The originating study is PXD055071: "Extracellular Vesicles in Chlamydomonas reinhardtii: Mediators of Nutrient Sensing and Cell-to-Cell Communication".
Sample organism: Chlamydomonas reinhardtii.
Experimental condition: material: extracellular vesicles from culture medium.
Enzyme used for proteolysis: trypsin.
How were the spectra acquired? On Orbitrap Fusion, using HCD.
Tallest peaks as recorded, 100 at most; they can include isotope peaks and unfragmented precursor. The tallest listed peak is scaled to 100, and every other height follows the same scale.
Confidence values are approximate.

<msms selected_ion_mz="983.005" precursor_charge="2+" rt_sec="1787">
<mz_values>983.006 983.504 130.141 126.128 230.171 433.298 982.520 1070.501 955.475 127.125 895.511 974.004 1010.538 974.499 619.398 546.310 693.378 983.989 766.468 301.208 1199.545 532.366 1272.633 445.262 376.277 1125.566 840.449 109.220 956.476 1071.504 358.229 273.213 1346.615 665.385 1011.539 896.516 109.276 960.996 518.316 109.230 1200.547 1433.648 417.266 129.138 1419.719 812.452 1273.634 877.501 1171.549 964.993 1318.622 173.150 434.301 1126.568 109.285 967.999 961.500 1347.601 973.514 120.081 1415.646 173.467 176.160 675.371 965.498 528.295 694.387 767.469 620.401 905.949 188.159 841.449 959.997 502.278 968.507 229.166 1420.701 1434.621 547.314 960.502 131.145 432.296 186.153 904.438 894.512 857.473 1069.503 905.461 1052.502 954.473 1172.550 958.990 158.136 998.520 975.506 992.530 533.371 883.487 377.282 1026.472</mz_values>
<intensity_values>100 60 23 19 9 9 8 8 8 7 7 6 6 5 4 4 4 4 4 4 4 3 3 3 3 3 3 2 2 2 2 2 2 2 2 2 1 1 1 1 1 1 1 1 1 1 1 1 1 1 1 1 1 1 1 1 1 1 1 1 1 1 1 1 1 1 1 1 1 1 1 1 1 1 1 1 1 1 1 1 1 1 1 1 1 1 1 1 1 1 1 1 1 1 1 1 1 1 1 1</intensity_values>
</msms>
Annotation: 376.277 [y1 +K(tmt)], 433.298 [y2 +G], 532.366 [y3 +V], 619.398 [y4 +S], 766.468 [y5 +F], 895.511 [y6 +E], 1010.538 [y7 +D], 1125.566 [y8 +D], 1272.633 [y9 +F], 301.208 [b1 +(tmt)-A], 358.229 [b2 +G], 445.262 [b3 +S], 546.310 [b4 +T], 693.378 [b5 +F], 840.449 [b6 +F], 955.475 [b7 +D], 1070.501 [b8 +D], 1199.545 [b9 +E], 1346.615 [b10 +F], 1433.648 [b11 +S], 877.501 [y6-H2O], 992.530 [y7-H2O], 528.295 [b4-H2O], 675.371 [b5-H2O], 1415.646 [b11-H2O], 273.213 [a1], 417.266 [a3], 518.316 [a4], 665.385 [a5], 812.452 [a6], 1171.549 [a9], 1318.622 [a10], 974.004 [prec-H2O 2+], 983.006 [prec 2+], 120.081 [immonium F], 230.171 [cleaved tag], 126.128 [reporter], 127.125 [reporter], 129.138 [reporter], 130.141 [reporter], 131.145 [reporter], 377.282 [y1 13C], 434.301 [y2 13C], 533.371 [y3 13C], 547.314 [b4 13C], 620.401 [y4 13C], 694.387 [b5 13C], 767.469 [y5 13C], 841.449 [b6 13C], 896.516 [y6 13C], 956.476 [b7 13C], 974.499 [prec-H2O 2+ 13C], 983.504 [prec 2+ 13C], 1011.539 [y7 13C], 1071.504 [b8 13C], 1126.568 [y8 13C], 1172.550 [a9 13C], 1200.547 [b9 13C], 1273.634 [y9 13C]
Match: (tmt)-AGSTFFDDEFSVGK(tmt)
Reliability: secure, 99%
Calculated mass: 1963.9933 Da
Intensity explained: 90%
Bonds covered: 13 of 13
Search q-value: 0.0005
Taxon: Chlamydomonas reinhardtii
Residues whose order the peaks leave open: none